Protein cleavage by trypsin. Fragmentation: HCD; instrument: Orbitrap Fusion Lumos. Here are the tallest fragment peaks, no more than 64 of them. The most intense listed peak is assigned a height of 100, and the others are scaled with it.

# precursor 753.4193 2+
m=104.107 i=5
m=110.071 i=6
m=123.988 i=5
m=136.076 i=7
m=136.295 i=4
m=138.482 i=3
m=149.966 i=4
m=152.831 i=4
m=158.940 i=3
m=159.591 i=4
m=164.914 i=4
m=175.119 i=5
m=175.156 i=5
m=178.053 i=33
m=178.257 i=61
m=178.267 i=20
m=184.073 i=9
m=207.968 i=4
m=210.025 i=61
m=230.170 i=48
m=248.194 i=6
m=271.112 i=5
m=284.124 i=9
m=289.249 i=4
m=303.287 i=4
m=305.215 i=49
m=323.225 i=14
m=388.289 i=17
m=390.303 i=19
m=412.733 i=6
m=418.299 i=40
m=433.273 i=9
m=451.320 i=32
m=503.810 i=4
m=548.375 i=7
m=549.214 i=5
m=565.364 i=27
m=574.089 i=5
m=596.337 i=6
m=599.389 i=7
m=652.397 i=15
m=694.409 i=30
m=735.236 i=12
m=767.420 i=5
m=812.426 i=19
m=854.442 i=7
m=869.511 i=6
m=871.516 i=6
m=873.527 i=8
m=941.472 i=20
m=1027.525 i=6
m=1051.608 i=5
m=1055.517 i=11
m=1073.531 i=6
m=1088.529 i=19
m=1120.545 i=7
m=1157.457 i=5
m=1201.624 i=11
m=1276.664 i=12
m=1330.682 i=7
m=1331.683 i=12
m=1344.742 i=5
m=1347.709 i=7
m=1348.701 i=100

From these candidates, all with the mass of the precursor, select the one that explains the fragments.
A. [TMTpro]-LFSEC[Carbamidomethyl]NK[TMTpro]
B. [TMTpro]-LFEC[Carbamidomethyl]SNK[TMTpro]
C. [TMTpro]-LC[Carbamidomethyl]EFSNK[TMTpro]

Candidate B. Number of matched b and y ions: 8 for A, 10 for B and 8 for C.

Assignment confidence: very high, 99%
Annotated peaks: tag ion 305.215, a1 390.303, b1 418.299, y1 451.320, b2 565.364, y3 652.397, b3 694.409, y4 812.426, b4 854.442, b5 941.472, a6 1027.525, b6 1055.517, y6 1088.529